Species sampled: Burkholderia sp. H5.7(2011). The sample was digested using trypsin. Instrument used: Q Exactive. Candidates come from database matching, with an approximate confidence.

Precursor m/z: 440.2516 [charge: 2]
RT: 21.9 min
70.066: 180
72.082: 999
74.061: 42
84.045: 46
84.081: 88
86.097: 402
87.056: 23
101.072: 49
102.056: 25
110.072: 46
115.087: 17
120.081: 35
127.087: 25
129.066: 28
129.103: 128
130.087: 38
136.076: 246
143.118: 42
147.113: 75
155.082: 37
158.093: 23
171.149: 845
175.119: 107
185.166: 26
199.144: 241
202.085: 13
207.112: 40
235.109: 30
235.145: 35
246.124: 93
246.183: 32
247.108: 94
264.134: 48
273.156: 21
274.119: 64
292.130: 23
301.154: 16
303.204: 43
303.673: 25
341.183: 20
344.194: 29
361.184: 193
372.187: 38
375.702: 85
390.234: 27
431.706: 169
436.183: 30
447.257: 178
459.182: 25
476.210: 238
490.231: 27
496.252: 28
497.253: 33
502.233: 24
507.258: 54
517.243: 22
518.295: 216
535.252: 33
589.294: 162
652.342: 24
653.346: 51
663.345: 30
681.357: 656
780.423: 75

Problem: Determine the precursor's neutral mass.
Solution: 878.489 Da = 2 × (m/z − 1.00728).

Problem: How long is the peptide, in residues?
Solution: 9 residues in total.

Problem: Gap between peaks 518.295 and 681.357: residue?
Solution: The observed gap, 163.062, agrees with the residue mass of tyrosine (Y), 163.063.

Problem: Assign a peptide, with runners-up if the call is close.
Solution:
  VVYAGSGVK, 99%

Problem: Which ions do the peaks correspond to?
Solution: imm. V 72.082 | a2 171.149 | y7 681.357 | imm. Y 136.076 | b2 199.144 | y6 518.295 | y5 447.257 | y1-H2O 129.103 | imm. K-NH3 84.081 | y1 147.113 | y8 780.423 | AG-CO internal 101.072 | y3 303.204 | YA-CO internal 207.112 | y1-NH3 130.087 | y2 246.183 | y7-H2O 663.345 | YA internal 235.109 | b3-H2O 344.194 | AG internal 129.066 | y4 390.234 | YAG internal 292.130 | y7++ 341.183

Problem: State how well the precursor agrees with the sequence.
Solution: The calculated value is m/z 440.2504, and the resulting error is +2.8 ppm.

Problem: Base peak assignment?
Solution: m/z 72.082 represents imm. V, namely the immonium ion of valine.

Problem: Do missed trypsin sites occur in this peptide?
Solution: Zero.

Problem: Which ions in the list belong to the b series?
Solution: b2.